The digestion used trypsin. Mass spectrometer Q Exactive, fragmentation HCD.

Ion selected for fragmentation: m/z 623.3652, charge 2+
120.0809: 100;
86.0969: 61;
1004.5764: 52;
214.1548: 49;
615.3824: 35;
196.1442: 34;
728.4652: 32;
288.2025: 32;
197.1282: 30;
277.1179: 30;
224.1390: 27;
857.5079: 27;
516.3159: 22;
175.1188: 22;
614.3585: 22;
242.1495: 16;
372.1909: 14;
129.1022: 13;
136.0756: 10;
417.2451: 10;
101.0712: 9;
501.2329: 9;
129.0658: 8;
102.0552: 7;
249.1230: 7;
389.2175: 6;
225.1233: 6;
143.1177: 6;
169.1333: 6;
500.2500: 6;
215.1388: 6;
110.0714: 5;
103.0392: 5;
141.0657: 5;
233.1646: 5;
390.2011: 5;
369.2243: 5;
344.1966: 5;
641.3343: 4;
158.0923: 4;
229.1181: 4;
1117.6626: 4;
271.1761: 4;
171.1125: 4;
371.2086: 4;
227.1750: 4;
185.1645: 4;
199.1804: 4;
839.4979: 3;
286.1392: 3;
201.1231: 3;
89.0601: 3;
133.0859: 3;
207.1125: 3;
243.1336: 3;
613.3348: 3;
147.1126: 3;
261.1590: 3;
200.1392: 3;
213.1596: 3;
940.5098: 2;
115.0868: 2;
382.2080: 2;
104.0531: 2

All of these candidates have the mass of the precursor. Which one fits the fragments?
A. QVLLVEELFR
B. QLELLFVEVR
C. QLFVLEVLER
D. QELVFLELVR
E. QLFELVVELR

It is E, QLFELVVELR. The b and y ions that match come to 2 for A, 4 for B, 8 for C, 3 for D and 11 for E.

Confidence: 0.99
Labelled peaks: 86.0969 = L/I immonium, 101.0712 = a1, 102.0552 = E immonium, 120.0809 = F immonium, 158.0923 = y1-17, 175.1188 = y1, 185.1645 = int(LV-28), 201.1231 = int(VE-28), 213.1596 = int(LV), 214.1548 = a2, 215.1388 = int(EL-28), 224.1390 = b2-18, 225.1233 = b2-17, 229.1181 = int(VE), 233.1646 = int(LF-28), 242.1495 = b2, 243.1336 = int(EL), 249.1230 = int(FE-28), 261.1590 = int(LF), 271.1761 = y2-17, 277.1179 = int(FE), 288.2025 = y2, 371.2086 = b3-18, 372.1909 = b3-17, 389.2175 = b3, 390.2011 = int(LFE), 417.2451 = y3, 500.2500 = b4-18, 501.2329 = b4-17, 516.3159 = y4, 613.3348 = b5-18, 614.3585 = p-18^2, 615.3824 = y5, 728.4652 = y6, 839.4979 = y7-18, 857.5079 = y7, 940.5098 = b8-18, 1004.5764 = y8, 1117.6626 = y9